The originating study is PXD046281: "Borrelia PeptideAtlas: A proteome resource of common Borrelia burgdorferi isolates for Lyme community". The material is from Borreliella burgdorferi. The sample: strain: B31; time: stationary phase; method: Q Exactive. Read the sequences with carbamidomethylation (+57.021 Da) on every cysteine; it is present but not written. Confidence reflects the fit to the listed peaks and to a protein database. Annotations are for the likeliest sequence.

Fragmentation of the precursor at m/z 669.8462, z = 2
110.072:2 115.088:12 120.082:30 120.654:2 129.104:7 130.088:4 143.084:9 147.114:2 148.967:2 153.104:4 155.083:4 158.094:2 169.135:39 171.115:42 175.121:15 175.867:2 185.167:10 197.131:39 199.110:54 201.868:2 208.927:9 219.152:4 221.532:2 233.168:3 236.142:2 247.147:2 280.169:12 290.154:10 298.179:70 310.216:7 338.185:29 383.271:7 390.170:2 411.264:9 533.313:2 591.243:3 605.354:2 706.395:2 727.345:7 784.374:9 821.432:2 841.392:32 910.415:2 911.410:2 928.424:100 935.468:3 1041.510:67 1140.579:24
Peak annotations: nothing assigned
Possible identities: no peptide assigned
Neutral mass: 1337.678 Da